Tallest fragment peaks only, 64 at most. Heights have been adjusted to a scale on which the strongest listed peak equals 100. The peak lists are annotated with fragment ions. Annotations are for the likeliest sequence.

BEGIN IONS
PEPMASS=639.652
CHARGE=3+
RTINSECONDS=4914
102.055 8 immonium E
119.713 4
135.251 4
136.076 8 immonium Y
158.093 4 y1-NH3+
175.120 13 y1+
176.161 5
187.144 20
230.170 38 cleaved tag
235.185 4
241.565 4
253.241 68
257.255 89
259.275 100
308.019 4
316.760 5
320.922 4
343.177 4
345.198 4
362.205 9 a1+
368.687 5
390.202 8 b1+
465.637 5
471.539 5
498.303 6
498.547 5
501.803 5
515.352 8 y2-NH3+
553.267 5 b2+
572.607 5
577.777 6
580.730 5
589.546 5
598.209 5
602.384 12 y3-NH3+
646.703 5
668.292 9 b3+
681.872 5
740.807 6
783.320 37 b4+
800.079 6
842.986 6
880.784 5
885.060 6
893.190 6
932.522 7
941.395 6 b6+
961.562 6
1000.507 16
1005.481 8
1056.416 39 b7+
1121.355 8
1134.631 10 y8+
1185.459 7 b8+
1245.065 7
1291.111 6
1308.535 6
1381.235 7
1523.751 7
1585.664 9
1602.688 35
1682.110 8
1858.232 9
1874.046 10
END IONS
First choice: [TMT6plex]-C[Carbamidomethyl]YDDASDELSK[TMT6plex]R
Confidence in the match: secure, 99%
Modified residues: a TMT 6/10/11-plex tag on the N-terminus, carbamidomethylation on C1 and a TMT 6/10/11-plex tag on K11; Chemical formula: C74[13C]8H131N19[15N]2O29S; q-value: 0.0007; Source protein: Uncharacterized protein (MGAL_10B080421, A0A8B6HF91); Protein's organism: Mytilus galloprovincialis; Stretches of unproven order: A5-S6, L9-K11

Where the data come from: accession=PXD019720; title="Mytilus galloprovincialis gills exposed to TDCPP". Species: Mytilus galloprovincialis. Sample details: run type: fraction series; material: gills; mixed conditions: control, solvent control (acetone) and TDCPP 10 µg/L at 7 and 28 days; extract: high pH reversed-phase peptide fraction; fraction: fraction 1. The proteins had been digested by trypsin. The spectra were recorded on LTQ Orbitrap Elite.